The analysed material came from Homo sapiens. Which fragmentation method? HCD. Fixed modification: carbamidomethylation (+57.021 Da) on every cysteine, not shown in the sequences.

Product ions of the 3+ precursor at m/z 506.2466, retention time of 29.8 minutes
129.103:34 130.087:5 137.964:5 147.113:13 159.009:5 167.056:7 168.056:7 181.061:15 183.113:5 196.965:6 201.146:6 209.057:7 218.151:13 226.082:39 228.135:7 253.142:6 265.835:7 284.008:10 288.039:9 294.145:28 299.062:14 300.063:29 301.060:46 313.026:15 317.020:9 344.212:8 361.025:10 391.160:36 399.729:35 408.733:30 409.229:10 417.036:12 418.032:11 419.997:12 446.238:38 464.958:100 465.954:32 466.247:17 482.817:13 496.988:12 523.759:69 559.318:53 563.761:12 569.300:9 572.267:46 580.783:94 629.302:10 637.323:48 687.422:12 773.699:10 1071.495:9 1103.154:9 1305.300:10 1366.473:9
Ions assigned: y10++ 580.783, y9++ 523.759, y5 559.318, y11++ 637.323, y10-NH3++ 572.267, b2-H2O 226.082, y4 446.238, y7-H2O++ 399.729, y1-H2O 129.103, y7++ 408.733, y8++ 466.247, y1 147.113, y2 218.151, y6 687.422, b9 1071.495, y6++ 344.212, int NL 228.135, y1-NH3 130.087
Best candidate: ENLNDDEKLNNAK [99%]
Molecular formula: C61H101N19O26
Explained intensity: 51%
From protein: Plastin-2 (LCP1, P13796)
Residues: 572-584
Organism: Homo sapiens
Order not fixed by the main ion series: E1-N2